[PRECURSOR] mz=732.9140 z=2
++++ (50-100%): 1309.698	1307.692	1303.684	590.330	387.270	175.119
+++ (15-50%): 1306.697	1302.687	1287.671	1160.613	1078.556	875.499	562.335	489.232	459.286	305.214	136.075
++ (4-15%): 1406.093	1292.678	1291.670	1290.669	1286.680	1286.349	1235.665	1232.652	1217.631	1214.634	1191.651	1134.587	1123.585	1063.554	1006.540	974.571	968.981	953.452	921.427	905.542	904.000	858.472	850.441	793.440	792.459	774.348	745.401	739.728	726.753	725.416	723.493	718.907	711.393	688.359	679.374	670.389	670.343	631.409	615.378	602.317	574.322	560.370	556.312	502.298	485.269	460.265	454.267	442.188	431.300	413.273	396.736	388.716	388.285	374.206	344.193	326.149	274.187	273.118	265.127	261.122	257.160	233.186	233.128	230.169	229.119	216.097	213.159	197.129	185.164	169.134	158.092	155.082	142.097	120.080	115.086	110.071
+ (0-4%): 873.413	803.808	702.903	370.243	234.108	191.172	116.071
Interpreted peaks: 175.119 is y1 +R | 274.187 is y2 +V | 387.270 is y3 +I | 502.298 is y4 +D | 615.378 is y5 +L | 875.499 is y7 +PY | 1006.540 is y8 +M | 1063.554 is y9 +G | 459.286 is b2 +(tmtpro)-PG | 590.330 is b3 +M | 850.441 is b5 +PY | 1078.556 is b7 +LD | 1191.651 is b8 +I | 158.092 is y1-17 | 257.160 is y2-17 | 370.243 is y3-17 | 485.269 is y4-17 | 858.472 is y7-17 | 431.300 is a2 | 562.335 is a3 | 374.206 is PYL internal | 489.232 is PYLD internal | 602.317 is PYLDI internal | 136.075 is immonium Y | 305.214 is intact tag
Ranking:
- (tmtpro)-PGMPYLDIVR [99%]
Calculated mass: 1463.8131 Da | Precursor mass error: +0.2 ppm | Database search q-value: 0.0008 | Protein match: Delta-aminolevulinic acid dehydratase (ALAD, P13716) | Location: 253-262 | Taxon: Homo sapiens | Neutral mass: 1463.813 Da

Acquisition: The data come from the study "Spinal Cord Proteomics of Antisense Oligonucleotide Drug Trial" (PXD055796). organism=Homo sapiens. Experimental condition: run type: fraction series; material: spinal cord tissue; extract: high-pH reversed-phase peptide fraction; fraction: 06. Proteolysis: trypsin. Mass spectrometer Orbitrap Astral, fragmentation HCD.